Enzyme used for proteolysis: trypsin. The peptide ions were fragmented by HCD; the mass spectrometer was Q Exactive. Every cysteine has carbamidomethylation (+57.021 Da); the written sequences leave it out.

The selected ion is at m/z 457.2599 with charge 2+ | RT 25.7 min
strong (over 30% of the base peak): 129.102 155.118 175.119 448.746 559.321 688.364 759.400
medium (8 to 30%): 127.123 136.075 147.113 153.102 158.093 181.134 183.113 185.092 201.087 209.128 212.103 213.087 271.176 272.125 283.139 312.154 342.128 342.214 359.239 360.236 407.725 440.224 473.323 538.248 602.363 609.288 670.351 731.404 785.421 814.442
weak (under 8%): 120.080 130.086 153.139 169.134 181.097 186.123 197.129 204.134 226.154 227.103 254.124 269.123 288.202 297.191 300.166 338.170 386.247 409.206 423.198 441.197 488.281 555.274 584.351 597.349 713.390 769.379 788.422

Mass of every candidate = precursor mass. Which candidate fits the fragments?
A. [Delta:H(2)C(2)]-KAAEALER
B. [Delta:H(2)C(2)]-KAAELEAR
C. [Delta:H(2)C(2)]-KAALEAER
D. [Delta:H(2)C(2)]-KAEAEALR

[Delta:H(2)C(2)]-KAEAEALR, candidate D.

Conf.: 90%
What each peak is:
m/z 127.123: a1
m/z 155.118: b1
m/z 158.093: y1-NH3
m/z 175.119: y1
m/z 201.087: int AE
m/z 209.128: b2-NH3
m/z 226.154: b2
m/z 271.176: y2-NH3
m/z 272.125: int AEA
m/z 288.202: y2
m/z 338.170: b3-NH3
m/z 342.214: y3-NH3
m/z 359.239: y3
m/z 409.206: b4-NH3
m/z 448.746: precursor-NH3^2+
m/z 488.281: y4
m/z 538.248: b5-NH3
m/z 555.274: b5
m/z 559.321: y5
m/z 609.288: b6-NH3
m/z 670.351: y6-H2O
m/z 688.364: y6
m/z 759.400: y7